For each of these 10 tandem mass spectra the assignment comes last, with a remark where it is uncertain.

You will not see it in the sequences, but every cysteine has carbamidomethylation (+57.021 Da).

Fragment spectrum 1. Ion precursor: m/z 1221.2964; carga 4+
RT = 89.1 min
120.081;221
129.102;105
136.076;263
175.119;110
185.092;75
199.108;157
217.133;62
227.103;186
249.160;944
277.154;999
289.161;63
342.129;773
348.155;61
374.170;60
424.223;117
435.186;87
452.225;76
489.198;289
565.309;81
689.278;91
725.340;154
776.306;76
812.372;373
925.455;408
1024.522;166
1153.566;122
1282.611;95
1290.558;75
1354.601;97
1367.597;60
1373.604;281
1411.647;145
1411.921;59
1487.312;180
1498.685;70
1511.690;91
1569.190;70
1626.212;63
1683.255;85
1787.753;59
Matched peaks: 120.081 = Imm-F; 136.076 = Imm-Y; 175.119 = y1+; 185.092 = internal PS; 199.108 = internal PE-CO; 227.103 = internal PE; 249.160 = a2+; 277.154 = b2+; 289.161 = y2+; 342.129 = internal PED; 348.155 = internal PSY; 374.170 = internal FPE; 424.223 = b3+; 435.186 = internal PSYS; 452.225 = y3+; 489.198 = internal FPED; 565.309 = y4+; 689.278 = internal PEDPSY; 725.340 = y5+; 812.372 = y6+; 925.455 = y7+; 1024.522 = y8+; 1153.566 = y9+; 1282.611 = y10+; 1290.558 = y20++; 1354.601 = y21++; 1411.647 = y11+; 1498.685 = y12+; 1626.212 = y26++; 1787.753 = y14+
First choice: YLFPEDPSYSSTMIDDEALKEVCEKFECSEEEVLSCLYNR
Probability: 90%
Modifications: only the fixed ones; Chemical formula: C211H317N49O76S4; Organism: Homo sapiens

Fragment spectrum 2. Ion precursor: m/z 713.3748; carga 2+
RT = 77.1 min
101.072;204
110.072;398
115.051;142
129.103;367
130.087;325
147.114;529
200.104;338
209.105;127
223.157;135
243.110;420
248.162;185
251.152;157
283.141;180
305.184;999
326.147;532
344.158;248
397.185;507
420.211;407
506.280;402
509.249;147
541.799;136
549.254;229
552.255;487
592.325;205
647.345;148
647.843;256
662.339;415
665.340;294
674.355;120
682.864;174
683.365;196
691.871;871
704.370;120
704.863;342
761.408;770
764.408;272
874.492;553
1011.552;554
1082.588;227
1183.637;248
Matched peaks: 101.072 = Imm-Q; 110.072 = Imm-H; 115.051 = b1+; 129.103 = y1-H2O+; 130.087 = y1-NH3+; 147.114 = y1+; 209.105 = internal AH; 223.157 = internal HI-CO; 243.110 = b2+; 248.162 = y2+; 251.152 = internal HI; 305.184 = y3+; 326.147 = b3-H2O+; 344.158 = b3+; 397.185 = b4-H2O+; 420.211 = y4+; 506.280 = y9++; 541.799 = y10++; 549.254 = y5+; 552.255 = b5+; 592.325 = y11++; 647.345 = y12-H2O++; 647.843 = y12-NH3++; 662.339 = y6+; 665.340 = b6+; 704.370 = p-H2O++; 704.863 = p-NH3++; 761.408 = y7+; 764.408 = b7+; 874.492 = y8+; 1011.552 = y9+; 1082.588 = y10+; 1183.637 = y11+
First choice: [+43.0058]-AQTAHIVLEDGTK
Probability: 99%
Modifications: carbamylation on the N-terminus; Chemical formula: C60H100N18O22; Organism: Homo sapiens

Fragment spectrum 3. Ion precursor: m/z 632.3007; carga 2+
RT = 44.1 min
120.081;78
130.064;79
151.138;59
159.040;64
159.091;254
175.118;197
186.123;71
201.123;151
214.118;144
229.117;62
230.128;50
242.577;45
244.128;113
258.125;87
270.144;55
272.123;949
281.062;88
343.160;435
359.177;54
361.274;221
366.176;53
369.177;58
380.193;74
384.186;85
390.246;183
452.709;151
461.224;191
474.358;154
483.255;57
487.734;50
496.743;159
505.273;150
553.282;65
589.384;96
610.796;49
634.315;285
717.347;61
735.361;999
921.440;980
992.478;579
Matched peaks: 159.040 = b1+; 159.091 = Imm-W; 175.118 = y1+; 230.128 = internal AW-CO; 244.128 = a2+; 258.125 = internal AW; 272.123 = b2+; 343.160 = b3+; 359.177 = y6-H2O++; 390.246 = y3+; 452.709 = y7-NH3++; 461.224 = y7++; 487.734 = y8-H2O++; 496.743 = y8++; 505.273 = y4+; 553.282 = y9++; 634.315 = y5+; 717.347 = y6-H2O+; 735.361 = y6+; 921.440 = y7+; 992.478 = y8+
First choice: [+43.0058]-DIAWTEDSKR
Probability: 99%
Modifications: carbamylation on the N-terminus; Chemical formula: C53H82N16O20; Organism: Homo sapiens

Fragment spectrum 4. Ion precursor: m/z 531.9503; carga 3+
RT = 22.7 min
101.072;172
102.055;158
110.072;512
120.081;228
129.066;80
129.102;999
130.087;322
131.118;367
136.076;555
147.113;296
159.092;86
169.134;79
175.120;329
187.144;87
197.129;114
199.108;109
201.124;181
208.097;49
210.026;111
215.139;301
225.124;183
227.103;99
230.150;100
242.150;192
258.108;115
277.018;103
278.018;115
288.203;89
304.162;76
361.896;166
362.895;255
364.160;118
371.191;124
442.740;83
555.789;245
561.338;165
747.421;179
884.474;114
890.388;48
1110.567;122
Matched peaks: 101.072 = Imm-Q; 102.055 = Imm-E; 110.072 = Imm-H; 129.102 = y1-H2O+; 130.087 = y1-NH3+; 147.113 = y1+; 159.092 = Imm-W; 225.124 = b2-NH3+; 242.150 = b2+; 364.160 = internal PEH; 371.191 = b3+; 442.740 = y7++; 555.789 = y9++; 561.338 = y5+; 747.421 = y6+; 884.474 = y7+; 1110.567 = y9+
First choice: LQELPEHWANTKK
Probability: 99%
Modifications: none; Chemical formula: C72H112N20O21; Organism: Homo sapiens

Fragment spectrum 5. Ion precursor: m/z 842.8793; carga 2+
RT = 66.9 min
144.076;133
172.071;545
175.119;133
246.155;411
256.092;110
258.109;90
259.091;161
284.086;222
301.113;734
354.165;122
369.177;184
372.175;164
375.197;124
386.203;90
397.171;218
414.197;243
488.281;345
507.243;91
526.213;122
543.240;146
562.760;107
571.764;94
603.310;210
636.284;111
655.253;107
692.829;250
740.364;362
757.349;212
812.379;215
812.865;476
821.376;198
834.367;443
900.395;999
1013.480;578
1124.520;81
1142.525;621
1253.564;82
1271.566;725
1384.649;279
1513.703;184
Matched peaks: 144.076 = a1+; 172.071 = b1+; 175.119 = y1+; 246.155 = y2+; 259.091 = internal EE; 284.086 = b2-NH3+; 301.113 = b2+; 354.165 = internal ELE-H2O; 372.175 = internal ELE; 375.197 = y3+; 386.203 = a3+; 397.171 = b3-NH3+; 414.197 = b3+; 488.281 = y4+; 507.243 = y8++; 526.213 = b4-NH3+; 543.240 = b4+; 562.760 = y9-H2O++; 571.764 = y9++; 603.310 = y5+; 636.284 = y10++; 655.253 = b5-NH3+; 692.829 = y11++; 740.364 = y6+; 757.349 = y12++; 834.367 = p-NH3++; 900.395 = y7+; 1013.480 = y8+; 1124.520 = y9-H2O+; 1142.525 = y9+; 1253.564 = y10-H2O+; 1271.566 = y10+; 1384.649 = y11+; 1513.703 = y12+
First choice: [+43.0058]-QELEEICHDLEAR
Probability: 99%
Modifications: carbamylation on the N-terminus; Chemical formula: C68H109N21O27S; Organism: Homo sapiens

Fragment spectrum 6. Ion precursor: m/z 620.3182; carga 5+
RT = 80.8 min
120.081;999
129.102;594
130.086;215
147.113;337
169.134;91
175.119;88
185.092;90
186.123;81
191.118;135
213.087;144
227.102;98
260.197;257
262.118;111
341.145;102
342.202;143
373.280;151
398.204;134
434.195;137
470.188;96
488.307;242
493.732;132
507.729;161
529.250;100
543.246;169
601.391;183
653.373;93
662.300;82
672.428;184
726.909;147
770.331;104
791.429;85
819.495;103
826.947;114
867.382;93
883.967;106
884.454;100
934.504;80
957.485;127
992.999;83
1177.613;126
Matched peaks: 120.081 = Imm-F; 129.102 = y1-H2O+; 130.086 = y1-NH3+; 147.113 = y1+; 169.134 = a2+; 185.092 = internal PD-CO; 186.123 = internal GK; 213.087 = internal PD; 227.102 = internal PE; 260.197 = y2+; 262.118 = internal FN; 341.145 = internal PEN; 342.202 = internal IDI; 373.280 = y3+; 398.204 = internal PDGK; 470.188 = internal PENE; 488.307 = y4+; 601.391 = y5+; 653.373 = y11++; 672.428 = y6+; 726.909 = y12++; 791.429 = y13++; 819.495 = y7+; 826.947 = y14++; 883.967 = y15++
First choice: VPDGKPENEFAFNAEFKDKDFAIDIIK
Probability: 99%
Modifications: none; Chemical formula: C143H213N33O44; Organism: Homo sapiens

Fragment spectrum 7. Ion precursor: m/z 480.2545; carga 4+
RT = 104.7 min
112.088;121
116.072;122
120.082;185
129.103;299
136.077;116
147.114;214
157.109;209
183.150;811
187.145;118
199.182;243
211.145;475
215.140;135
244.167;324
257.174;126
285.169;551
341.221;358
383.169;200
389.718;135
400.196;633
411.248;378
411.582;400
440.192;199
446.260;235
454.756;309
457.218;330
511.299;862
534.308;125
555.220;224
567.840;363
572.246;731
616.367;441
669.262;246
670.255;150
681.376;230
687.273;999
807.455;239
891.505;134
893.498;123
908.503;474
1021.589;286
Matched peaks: 112.088 = Imm-R-NH3; 120.082 = Imm-F; 129.103 = y1-H2O+; 136.077 = Imm-Y; 147.114 = y1+; 183.150 = internal PL-CO; 187.145 = internal LT-CO; 211.145 = internal PL; 215.140 = internal LT; 244.167 = y2+; 257.174 = a2+; 285.169 = b2+; 341.221 = y3+; 383.169 = b3-NH3+; 400.196 = b3+; 411.248 = y10+++; 411.582 = y10+++ iso1; 440.192 = b4-NH3+; 454.756 = y7++; 457.218 = b4+; 511.299 = y8++; 534.308 = internal LTYR; 555.220 = b5-NH3+; 567.840 = y9++; 572.246 = b5+; 616.367 = y10++; 669.262 = b6-H2O+; 687.273 = b6+; 807.455 = y6+; 908.503 = y7+; 1021.589 = y8+
First choice: RQN[+0.9840]GDDPLLTYRFPPK
Probability: 95%
Modifications: deamidation on N3; Chemical formula: C86H132N24O26; Organism: Homo sapiens

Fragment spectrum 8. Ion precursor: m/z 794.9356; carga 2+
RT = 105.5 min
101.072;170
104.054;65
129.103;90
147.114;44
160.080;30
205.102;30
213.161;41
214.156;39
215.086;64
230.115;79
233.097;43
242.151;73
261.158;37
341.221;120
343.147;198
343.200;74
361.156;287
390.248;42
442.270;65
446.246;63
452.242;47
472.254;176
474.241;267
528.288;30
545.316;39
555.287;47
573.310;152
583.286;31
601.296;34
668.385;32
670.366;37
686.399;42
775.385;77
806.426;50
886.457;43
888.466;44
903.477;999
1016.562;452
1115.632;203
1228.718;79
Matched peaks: 101.072 = Imm-Q; 104.054 = Imm-M; 129.103 = y1-H2O+; 147.114 = y1+; 205.102 = a2+; 213.161 = internal LV; 214.156 = internal QL-CO; 215.086 = b2-H2O+; 230.115 = internal TQ; 233.097 = b2+; 242.151 = internal QL; 341.221 = internal QLV; 343.147 = b3-H2O+; 343.200 = internal TQL; 361.156 = b3+; 390.248 = y3+; 442.270 = internal TQLV; 446.246 = a4+; 452.242 = y8++; 472.254 = internal VERS; 474.241 = b4+; 545.316 = a5+; 573.310 = b5+; 668.385 = b6-H2O+; 686.399 = b6+; 806.426 = y7+; 886.457 = y8-NH3+; 903.477 = y8+; 1016.562 = y9+; 1115.632 = y10+; 1228.718 = y11+
First choice: MTQLVLPGMVERSK
Probability: 99%
Modifications: none; Chemical formula: C68H121N19O20S2; Organism: Homo sapiens

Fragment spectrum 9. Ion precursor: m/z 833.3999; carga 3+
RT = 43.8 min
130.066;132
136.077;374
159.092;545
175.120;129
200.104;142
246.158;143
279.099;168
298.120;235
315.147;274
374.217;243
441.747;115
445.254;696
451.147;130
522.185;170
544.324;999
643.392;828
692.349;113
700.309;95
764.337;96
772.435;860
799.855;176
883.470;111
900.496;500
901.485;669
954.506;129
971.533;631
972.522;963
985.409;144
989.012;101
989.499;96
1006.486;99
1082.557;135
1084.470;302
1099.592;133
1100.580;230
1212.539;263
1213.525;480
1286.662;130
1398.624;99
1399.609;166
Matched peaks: 136.077 = Imm-Y; 159.092 = Imm-W; 175.120 = y1+; 200.104 = internal QA; 246.158 = y2+; 279.099 = internal DY; 315.147 = internal WQ; 374.217 = y3+; 441.747 = y8-H2O++; 445.254 = y4+; 451.147 = b4+; 522.185 = b5+; 544.324 = y5+; 643.392 = y6+; 700.309 = b12++; 764.337 = b13++; 772.435 = y7+; 799.855 = b14++; 883.470 = y8-NH3+; 900.496 = y8+; 954.506 = y9-NH3+; 971.533 = y9+; 985.409 = b9+; 989.012 = y17++; 1082.557 = y10-NH3+; 1084.470 = b10+; 1099.592 = y10+; 1213.525 = b11+; 1399.609 = b12+
First choice: GDYDAPTHQVQ[+0.9840]WQAQEVVAQAR
Probability: 65%
Competing matches: GDYDAPTHQVQWQ[+0.9840]AQEVVAQAR (prob. 30%)
Organism: Homo sapiens

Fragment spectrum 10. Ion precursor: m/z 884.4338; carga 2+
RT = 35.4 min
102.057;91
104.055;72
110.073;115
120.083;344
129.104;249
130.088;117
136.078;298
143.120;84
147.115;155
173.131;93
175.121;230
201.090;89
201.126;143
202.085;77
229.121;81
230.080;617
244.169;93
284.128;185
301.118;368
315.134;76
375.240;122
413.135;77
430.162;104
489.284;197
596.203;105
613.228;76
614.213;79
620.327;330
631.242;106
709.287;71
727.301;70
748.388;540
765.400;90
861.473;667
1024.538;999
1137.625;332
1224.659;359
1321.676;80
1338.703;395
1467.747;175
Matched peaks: 104.055 = Imm-M; 136.078 = Imm-Y; 173.131 = internal SL-CO; 175.121 = y1+; 201.126 = internal SL; 202.085 = a2+; 230.080 = b2+; 301.118 = b3+; 375.240 = y3+; 489.284 = y4+; 620.327 = y5+; 748.388 = y6+; 861.473 = y7+; 1024.538 = y8+; 1137.625 = y9+; 1224.659 = y10+; 1321.676 = y11-NH3+; 1338.703 = y11+
First choice: DNAKNSLYLQMNSLR with an M+1 precursor
Probability: 90%
Modifications: none; Chemical formula: C74H123N23O25S

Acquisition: Organism: Homo sapiens. Digestion protease: trypsin. Peptides were fragmented with HCD.